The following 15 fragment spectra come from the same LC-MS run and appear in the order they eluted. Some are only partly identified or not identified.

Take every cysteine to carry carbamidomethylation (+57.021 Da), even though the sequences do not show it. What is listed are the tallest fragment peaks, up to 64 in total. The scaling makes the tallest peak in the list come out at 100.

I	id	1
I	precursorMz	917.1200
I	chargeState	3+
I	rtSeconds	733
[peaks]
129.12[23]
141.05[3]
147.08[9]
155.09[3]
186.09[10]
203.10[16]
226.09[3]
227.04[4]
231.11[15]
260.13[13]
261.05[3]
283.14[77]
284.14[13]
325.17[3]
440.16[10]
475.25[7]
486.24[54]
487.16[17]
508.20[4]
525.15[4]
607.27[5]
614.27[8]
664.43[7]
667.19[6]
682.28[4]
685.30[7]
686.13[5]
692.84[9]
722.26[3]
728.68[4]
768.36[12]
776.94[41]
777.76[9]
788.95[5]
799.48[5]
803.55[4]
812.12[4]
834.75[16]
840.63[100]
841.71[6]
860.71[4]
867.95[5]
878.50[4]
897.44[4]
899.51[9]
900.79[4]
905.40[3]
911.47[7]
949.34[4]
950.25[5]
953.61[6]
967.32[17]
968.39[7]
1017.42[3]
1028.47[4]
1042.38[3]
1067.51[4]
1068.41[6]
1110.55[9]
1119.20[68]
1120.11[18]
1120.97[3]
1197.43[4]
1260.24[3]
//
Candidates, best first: {"TEPGKPGAVDSSAPAGGNQNN[+0.9840]NAKPEIK": "65%", "TEPGKPGAVDSSAPAGGNQN[+0.9840]NNAKPEIK": "15%", "TEPGKPGAVDSSAPAGGNQNNN[+0.9840]AKPEIK": "15%"}
These differ only in where the modification sits.
Annotation (best match):
129.12	y1-H2O
147.08	y1
203.10	a2
231.11	b2
260.13	y2
486.24	y4
487.16	y4 13C
614.27	y5
664.43	y12++
685.30	y6
692.84	y13++
768.36	y15-NH3++ or y15-H2O++
776.94	y15++
799.48	y7
834.75	y26-H2O+++ or y26-NH3+++
840.63	y26+++
897.44	y8-NH3
899.51	y18++
967.32	b21-H2O++ or b21-NH3++
1028.47	y9
1068.41	b23++
1119.20	y23++
1197.43	b13
1260.24	y26++

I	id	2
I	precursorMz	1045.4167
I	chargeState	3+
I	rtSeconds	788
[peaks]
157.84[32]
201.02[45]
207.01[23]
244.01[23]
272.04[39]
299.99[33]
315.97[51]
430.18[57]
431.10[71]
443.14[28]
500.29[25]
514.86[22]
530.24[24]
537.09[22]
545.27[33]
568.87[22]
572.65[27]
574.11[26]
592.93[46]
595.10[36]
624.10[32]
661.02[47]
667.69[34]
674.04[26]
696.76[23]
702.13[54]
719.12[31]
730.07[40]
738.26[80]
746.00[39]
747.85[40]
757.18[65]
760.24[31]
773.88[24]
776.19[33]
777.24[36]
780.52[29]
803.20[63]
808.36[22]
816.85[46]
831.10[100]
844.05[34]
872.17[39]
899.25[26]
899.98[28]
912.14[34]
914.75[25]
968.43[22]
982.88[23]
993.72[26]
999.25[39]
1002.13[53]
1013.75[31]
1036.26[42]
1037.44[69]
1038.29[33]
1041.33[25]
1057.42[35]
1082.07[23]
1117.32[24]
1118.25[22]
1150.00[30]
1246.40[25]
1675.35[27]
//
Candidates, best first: {"AAEDEGETNGASNGNGAAAEAEN[+0.9840]GNGNDDGEPK at M+1": "75%", "AAEDEGETNGASNGNGAAAEAENGN[+0.9840]GNDDGEPK at M+1": "10%"}
Annotation (best match):
244.01	y2 or a3
272.04	b3
430.18	y4
545.27	y5
702.13	b7
738.26	b16++
803.20	b8
831.10	y8
844.05	b19++
899.25	b9-H2O
899.98	b20-H2O++
1002.13	y10
1057.42	b23-H2O++
1117.32	y11
1246.40	y12 or b13

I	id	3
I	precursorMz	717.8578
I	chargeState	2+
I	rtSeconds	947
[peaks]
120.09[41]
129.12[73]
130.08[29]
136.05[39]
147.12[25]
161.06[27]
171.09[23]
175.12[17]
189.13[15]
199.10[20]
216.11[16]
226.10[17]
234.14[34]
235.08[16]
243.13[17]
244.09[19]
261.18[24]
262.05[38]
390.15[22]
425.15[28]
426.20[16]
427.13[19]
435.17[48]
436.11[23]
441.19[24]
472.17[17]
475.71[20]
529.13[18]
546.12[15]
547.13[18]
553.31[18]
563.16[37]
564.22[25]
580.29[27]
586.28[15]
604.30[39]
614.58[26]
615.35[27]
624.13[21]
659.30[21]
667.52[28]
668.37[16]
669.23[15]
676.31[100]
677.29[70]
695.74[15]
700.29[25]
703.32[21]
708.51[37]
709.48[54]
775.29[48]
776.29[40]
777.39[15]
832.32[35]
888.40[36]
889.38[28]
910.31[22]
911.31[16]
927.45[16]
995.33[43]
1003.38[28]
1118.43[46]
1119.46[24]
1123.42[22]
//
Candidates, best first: {"TSQN[+0.9840]DLVLQSSNK": "90%"}
Modifications: deamidation on N4 | Calculated mass: 1433.6998 Da
Annotation:
147.12	y1
161.06	a2
189.13	b2
243.13	y2-H2O
261.18	y2
435.17	y4
529.13	b5-H2O
546.12	y5-NH3
547.13	b5
563.16	y5
667.52	y12++
676.31	y6
708.51	precursor-H2O++
775.29	y7
888.40	y8
1003.38	y9
1118.43	y10
1119.46	y10 13C

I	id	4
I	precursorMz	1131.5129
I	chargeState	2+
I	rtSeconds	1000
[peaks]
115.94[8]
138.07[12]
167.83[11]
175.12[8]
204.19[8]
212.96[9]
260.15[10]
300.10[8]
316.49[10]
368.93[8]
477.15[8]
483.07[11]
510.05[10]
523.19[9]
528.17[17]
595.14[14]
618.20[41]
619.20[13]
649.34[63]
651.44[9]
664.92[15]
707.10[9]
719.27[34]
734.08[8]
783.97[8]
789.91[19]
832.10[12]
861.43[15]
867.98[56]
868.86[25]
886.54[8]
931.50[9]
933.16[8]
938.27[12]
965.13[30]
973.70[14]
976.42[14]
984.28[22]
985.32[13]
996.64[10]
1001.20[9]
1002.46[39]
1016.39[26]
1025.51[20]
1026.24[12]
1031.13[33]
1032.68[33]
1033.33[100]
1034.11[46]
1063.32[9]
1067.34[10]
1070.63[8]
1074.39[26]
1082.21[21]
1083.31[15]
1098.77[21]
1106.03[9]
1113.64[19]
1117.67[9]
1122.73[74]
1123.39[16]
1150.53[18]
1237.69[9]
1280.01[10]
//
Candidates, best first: {"NSGGPN[+0.9840]GVYHQSSGSLTPTMNR": "95%"}
Modifications: deamidation on N6 | Calculated mass: 2261.0131 Da
Annotation:
175.12	y1
510.05	b6-H2O
528.17	b6
618.20	y5
619.20	y5 13C
719.27	y6
789.91	y14++
867.98	y16++
976.42	y9
984.28	b10
985.32	b10 13C
1002.46	y19++
1031.13	y20++
1063.32	y10
1074.39	y21++
1122.73	precursor-H2O++
1150.53	y11

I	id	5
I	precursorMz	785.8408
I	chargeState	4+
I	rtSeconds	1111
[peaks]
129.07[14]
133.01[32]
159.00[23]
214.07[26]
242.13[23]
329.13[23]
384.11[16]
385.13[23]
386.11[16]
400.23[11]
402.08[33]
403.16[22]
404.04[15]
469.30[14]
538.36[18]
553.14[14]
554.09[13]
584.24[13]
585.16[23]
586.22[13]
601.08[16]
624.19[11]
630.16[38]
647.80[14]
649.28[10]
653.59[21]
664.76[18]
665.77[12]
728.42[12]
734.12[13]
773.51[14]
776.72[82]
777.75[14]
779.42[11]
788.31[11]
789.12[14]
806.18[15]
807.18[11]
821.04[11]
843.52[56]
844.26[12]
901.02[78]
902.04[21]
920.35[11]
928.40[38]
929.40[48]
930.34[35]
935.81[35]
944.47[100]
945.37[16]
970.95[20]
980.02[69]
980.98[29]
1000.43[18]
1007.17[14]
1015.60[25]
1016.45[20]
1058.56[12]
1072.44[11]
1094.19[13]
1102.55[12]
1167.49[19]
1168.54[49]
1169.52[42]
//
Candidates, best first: {"WSSEMNAMSSAASN[+0.9840]GSSNTSHKQEWATPR": "75%", "WSSEMNAMSSAASNGSSNTSHKQ[+0.9840]EWATPR": "5%"}
These differ only in where the modification sits.
Annotation (best match):
159.00	W immonium
630.16	y5 or y17+++
728.42	b14++
788.31	b7-H2O
806.18	b7 or y14-H2O++
843.52	y15++
844.26	b17++
901.02	y16++ or b18++
920.35	b8-NH3
944.47	y17++
980.02	y18++
1015.60	y8 or y19++
1102.55	y21++

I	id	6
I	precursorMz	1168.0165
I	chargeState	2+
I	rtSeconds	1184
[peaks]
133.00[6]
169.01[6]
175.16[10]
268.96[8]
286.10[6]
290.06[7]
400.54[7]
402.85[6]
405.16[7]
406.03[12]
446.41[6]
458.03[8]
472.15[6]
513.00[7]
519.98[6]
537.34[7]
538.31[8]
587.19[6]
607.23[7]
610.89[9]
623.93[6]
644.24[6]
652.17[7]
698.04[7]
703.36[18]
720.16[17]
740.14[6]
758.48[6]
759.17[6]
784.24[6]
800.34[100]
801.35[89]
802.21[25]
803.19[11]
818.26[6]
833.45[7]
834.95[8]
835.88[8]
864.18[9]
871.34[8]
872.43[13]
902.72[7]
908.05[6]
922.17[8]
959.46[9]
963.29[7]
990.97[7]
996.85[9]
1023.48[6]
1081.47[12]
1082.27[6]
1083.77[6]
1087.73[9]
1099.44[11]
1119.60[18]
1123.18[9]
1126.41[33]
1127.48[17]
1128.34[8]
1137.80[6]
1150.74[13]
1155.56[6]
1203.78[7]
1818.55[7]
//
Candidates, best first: {"LMCEDDSIDEPASAPPTTTQR at M+1": "90%"}
Modifications: only the fixed ones | Calculated mass: 2333.0151 Da
Annotation:
175.16	y1
286.10	y2-NH3
405.16	b3
703.36	y6
800.34	y7
871.34	y8
1126.41	y11
1127.48	y11 13C

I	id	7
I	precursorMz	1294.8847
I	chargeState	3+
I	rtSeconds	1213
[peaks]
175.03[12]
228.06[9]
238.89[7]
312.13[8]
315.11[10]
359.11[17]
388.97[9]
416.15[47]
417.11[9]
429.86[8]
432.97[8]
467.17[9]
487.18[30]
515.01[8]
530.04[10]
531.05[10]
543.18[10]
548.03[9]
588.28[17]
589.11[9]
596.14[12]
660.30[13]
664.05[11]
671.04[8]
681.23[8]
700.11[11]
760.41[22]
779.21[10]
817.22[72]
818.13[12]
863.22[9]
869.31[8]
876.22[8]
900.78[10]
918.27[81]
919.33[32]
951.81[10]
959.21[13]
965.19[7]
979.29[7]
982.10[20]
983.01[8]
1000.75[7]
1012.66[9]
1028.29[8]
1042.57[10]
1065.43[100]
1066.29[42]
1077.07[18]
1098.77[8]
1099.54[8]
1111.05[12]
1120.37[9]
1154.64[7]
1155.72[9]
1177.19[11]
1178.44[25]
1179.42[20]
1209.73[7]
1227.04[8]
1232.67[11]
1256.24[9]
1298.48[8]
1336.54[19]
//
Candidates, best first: {"LSESEGQHGSEENENN[+0.9840]GENATSSSASALFTGGDTAGPSR": "50%", "LSESEGQHGSEENEN[+0.9840]NGENATSSSASALFTGGDTAGPSR": "10%", "LSESEGQHGSEEN[+0.9840]ENNGENATSSSASALFTGGDTAGPSR": "10%", "LSESEGQHGSEENENNGEN[+0.9840]ATSSSASALFTGGDTAGPSR": "10%"}
These differ only in where the modification sits.
Annotation (best match):
175.03	y1
312.13	b3-H2O
359.11	y3
416.15	y4
487.18	y5
588.28	y6
760.41	y8
817.22	y9
818.13	y9 13C
900.78	b17++
918.27	y10
919.33	y10 13C
1042.57	y22++
1065.43	y11
1066.29	y11 13C
1098.77	b21-H2O++
1178.44	y12
1179.42	y12 13C
1336.54	y14

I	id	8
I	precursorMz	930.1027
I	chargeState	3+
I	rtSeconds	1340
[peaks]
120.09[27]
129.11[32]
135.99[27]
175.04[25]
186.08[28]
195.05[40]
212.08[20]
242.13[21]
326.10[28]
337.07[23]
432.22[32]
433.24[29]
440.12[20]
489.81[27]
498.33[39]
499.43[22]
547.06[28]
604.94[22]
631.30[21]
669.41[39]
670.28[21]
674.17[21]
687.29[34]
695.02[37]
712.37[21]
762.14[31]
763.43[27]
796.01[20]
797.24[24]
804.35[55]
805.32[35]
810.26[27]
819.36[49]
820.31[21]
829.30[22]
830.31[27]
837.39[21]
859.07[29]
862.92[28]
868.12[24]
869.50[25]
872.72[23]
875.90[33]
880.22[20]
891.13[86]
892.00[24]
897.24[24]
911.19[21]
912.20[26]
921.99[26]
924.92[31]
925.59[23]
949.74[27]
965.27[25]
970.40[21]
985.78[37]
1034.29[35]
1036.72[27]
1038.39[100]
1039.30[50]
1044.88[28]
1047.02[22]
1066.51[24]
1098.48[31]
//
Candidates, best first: {"GHTDYVHSVVGNAN[+0.9840]GQIFSGAEDGTVR": "90%", "GHTDYVHSVVGN[+0.9840]ANGQIFSGAEDGTVR": "5%"}
These differ only in where the modification sits.
Modifications: deamidation on N14 | Calculated mass: 2787.2848 Da
Annotation (best match):
120.09	F immonium
135.99	Y immonium
175.04	y1
195.05	b2
337.07	b6++
432.22	y4
669.41	b13++
762.14	y15++
804.35	y8
805.32	y8 13C
819.36	b16++ or y16++
875.90	b17++
897.24	y18++ or b8
949.74	b18++
1038.39	y10
1039.30	y10 13C

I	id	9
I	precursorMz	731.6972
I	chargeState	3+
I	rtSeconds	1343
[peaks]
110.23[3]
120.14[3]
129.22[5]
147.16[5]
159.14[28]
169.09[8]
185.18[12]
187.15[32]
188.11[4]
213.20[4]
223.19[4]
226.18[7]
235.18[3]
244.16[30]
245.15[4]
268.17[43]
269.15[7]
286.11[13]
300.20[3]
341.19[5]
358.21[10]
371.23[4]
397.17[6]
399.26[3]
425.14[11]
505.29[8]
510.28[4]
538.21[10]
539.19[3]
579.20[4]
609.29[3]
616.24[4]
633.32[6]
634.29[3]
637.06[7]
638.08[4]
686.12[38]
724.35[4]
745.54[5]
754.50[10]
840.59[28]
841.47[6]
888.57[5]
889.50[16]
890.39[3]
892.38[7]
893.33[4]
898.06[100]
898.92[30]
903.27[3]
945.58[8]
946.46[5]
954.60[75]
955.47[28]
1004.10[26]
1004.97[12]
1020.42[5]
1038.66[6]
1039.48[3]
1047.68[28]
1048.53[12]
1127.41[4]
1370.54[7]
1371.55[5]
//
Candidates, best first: {"VSVLN[+0.9840]GDHPGPVQCVQFNPK": "65%"}
Annotation:
120.14	F immonium
147.16	y1
159.14	a2
169.09	b2-H2O
187.15	b2
226.18	y2-H2O
244.16	y2
268.17	b3-H2O
286.11	b3
341.19	y3-NH3
358.21	y3
371.23	a4
399.26	b4
505.29	y4
538.21	b11++
609.29	y10++
616.24	y5-NH3
633.32	y5
686.12	y12++
754.50	y13++
840.59	y15++
892.38	y7
893.33	y7 13C
898.06	y16++
945.58	y17-H2O++
954.60	y17++
1004.10	y18++
1020.42	y8
1047.68	y19++
1370.54	y12
1371.55	y12 13C

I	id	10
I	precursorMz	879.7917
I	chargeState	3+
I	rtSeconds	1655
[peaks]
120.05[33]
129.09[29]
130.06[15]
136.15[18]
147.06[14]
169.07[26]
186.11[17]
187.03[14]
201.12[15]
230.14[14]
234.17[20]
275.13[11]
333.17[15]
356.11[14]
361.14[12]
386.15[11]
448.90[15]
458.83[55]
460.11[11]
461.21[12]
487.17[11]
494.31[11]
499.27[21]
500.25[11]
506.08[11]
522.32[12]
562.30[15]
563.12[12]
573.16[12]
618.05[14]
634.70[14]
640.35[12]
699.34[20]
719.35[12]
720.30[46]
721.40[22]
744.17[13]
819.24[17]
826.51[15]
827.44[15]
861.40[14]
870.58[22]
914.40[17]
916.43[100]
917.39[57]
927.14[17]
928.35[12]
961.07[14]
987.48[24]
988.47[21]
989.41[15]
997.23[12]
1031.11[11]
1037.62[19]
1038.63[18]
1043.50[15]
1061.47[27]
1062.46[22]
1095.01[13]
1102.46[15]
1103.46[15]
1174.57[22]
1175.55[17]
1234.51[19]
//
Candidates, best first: {"KGTVISLQSFLCNSDAPVGTTQVSK": "99%"}
Modifications: only the fixed ones | Calculated mass: 2636.3480 Da | Specificity: one end was not made by the enzyme
Annotation:
120.05	F immonium
147.06	y1
169.07	b2-NH3
186.11	b2
234.17	y2
333.17	y3
386.15	b4
458.83	y9++
461.21	y4
494.31	y10++
499.27	b5
562.30	y5
699.34	b7
720.30	y7
721.40	y7 13C
819.24	y8
861.40	b16++
914.40	b9
916.43	y9
917.39	y9 13C
987.48	y10
1043.50	b10-H2O
1102.46	y11
1174.57	b11
1175.55	b11 13C

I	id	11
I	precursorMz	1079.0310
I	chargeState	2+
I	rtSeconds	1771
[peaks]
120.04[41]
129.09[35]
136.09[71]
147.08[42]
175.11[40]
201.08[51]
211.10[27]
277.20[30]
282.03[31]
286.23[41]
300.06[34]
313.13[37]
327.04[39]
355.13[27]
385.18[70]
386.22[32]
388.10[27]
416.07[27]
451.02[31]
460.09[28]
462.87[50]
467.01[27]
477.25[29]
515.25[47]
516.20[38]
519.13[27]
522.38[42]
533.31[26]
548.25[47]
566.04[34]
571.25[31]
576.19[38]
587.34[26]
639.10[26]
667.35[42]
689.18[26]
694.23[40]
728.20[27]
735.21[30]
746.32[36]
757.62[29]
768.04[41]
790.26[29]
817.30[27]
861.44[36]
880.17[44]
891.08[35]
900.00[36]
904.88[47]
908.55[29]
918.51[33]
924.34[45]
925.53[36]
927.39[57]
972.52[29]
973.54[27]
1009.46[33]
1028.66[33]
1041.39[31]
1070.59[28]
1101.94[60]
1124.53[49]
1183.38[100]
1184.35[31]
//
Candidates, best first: {"AVEYLIN[+0.9840]GIPAEEGTFYNR": "45%"}
Annotation:
120.04	F immonium
136.09	Y immonium
175.11	y1
282.03	b3-H2O
300.06	b3
576.19	b5
689.18	b6
861.44	b8
1183.38	y10
1184.35	y10 13C

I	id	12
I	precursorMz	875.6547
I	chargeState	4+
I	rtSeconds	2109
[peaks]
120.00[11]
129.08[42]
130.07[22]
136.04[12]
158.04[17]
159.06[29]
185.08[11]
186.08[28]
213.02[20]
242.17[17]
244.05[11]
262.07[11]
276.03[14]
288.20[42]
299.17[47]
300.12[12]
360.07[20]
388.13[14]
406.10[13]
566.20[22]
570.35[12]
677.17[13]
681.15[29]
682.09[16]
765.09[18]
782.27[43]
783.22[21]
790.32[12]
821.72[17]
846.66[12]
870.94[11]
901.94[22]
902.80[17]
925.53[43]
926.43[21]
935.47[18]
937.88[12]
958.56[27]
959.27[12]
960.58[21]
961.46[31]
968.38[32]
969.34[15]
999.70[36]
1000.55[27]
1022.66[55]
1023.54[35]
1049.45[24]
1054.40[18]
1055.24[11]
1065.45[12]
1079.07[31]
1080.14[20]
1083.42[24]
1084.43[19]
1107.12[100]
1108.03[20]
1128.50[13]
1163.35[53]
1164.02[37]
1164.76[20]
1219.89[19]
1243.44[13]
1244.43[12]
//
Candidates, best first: {"LKPDFPDAYCNLAHCLQIVCDWTDYDIR at M+1": "99%"}
Modifications: only the fixed ones | Calculated mass: 3497.5843 Da
Annotation:
120.00	F immonium
136.04	Y immonium
158.04	y1-NH3
159.06	W immonium
242.17	b2
288.20	y2
566.20	y4
681.15	y5
682.09	y5 13C
782.27	y6
783.22	y6 13C
821.72	b14++
870.94	precursor-H2O++++
901.94	b15++
958.56	b16++
968.38	y7
969.34	y7 13C
1022.66	b17++
1054.40	y25+++
1079.07	b18++
1083.42	y8
1084.43	y8 13C
1128.50	b19++
1243.44	y9
1244.43	y9 13C

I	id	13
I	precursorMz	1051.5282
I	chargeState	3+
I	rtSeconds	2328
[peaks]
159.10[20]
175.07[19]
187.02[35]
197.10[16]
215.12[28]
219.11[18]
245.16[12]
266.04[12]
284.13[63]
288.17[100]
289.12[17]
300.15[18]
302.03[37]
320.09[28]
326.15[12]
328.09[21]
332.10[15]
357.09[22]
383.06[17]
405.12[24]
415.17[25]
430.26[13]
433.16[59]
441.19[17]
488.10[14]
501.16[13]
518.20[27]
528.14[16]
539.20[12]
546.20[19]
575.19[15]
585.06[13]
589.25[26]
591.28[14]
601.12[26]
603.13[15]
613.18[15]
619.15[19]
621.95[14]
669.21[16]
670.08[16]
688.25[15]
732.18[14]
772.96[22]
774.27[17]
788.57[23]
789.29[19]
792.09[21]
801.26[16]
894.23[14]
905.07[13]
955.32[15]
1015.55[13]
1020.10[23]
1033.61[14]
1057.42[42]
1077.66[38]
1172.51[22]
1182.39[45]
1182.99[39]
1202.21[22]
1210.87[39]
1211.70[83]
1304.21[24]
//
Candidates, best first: {"ITSMLWGPLDETIITGHDN[+0.9840]GNIAIWDIR": "98%"}
Modifications: deamidation on N19 | Calculated mass: 3151.5648 Da
Annotation:
159.10	W immonium
175.07	y1
187.02	a2
197.10	b2-H2O
215.12	b2
284.13	b3-H2O
288.17	y2
302.03	b3
405.12	a4
415.17	b4-H2O
433.16	b4
518.20	a5
546.20	b5
589.25	y4
789.29	b7
792.09	y14++
905.07	y16++
955.32	y17++
1020.10	y18++
1057.42	y9
1077.66	y19++
1172.51	y10
1182.39	y21++
1202.21	y22-H2O++
1210.87	y22++
1304.21	y23++

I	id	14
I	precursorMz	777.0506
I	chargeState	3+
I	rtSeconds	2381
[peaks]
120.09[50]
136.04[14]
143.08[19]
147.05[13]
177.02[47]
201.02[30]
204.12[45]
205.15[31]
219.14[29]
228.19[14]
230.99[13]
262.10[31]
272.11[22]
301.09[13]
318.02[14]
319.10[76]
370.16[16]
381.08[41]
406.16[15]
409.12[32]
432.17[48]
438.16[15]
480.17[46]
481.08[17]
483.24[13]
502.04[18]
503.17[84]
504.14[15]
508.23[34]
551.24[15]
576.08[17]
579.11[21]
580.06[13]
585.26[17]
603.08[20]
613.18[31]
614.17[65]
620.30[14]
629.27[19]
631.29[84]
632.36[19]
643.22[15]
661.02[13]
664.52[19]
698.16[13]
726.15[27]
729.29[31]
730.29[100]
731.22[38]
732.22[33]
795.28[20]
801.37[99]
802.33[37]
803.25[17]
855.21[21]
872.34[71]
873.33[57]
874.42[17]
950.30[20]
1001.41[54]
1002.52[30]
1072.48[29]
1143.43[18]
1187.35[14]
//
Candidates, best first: {"GFGFVAFETTEAAEAAVQALN[+0.9840]GK": "99%"}
Modifications: deamidation on N21 | Calculated mass: 2328.1274 Da
Annotation:
120.09	F immonium
147.05	y1
177.02	a2
204.12	y2
262.10	b3
301.09	y3-H2O
319.10	y3
409.12	b4
432.17	y4
503.17	y5
504.14	y5 13C
508.23	b5
551.24	a6
579.11	b6
613.18	y6-H2O
620.30	b12-H2O++
629.27	b12++
631.29	y6
632.36	y6 13C
729.29	b14++
730.29	y7
731.22	y7 13C
801.37	y8
855.21	b8
872.34	y9
1001.41	y10
1002.52	y10 13C
1072.48	y11
1143.43	y12

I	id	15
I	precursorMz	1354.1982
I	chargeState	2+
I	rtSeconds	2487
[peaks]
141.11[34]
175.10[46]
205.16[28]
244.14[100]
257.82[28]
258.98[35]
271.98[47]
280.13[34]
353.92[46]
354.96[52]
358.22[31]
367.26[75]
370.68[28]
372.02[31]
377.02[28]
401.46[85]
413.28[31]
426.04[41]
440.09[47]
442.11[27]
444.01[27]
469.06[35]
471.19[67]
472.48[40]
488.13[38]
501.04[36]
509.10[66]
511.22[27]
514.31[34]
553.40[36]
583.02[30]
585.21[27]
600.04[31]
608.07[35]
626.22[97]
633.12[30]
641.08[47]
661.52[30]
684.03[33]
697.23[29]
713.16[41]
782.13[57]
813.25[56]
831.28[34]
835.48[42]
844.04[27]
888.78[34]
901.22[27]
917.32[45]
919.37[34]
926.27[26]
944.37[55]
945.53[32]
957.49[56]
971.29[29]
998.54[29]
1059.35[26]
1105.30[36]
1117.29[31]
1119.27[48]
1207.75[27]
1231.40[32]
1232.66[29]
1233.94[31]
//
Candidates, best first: {"ILDELEEEVYEINAEQQFLLLR at M+1": "85%"}
Modifications: none | Calculated mass: 2705.3800 Da
Annotation:
175.10	y1
401.46	y3
471.19	b4
514.31	y4
661.52	y5
713.16	b6
917.32	y7
971.29	b8
1231.40	y10

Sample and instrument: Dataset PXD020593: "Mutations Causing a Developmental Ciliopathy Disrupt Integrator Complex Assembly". The study covers Drosophila melanogaster and Homo sapiens. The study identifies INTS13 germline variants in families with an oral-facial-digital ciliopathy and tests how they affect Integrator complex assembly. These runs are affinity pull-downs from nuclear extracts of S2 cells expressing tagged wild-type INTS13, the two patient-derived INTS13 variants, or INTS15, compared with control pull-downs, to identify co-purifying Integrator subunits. Sample details: strain: S2. The protease here was trypsin. Run on Orbitrap Fusion. Fragment masses are of low resolution, good to about 0.5 m/z.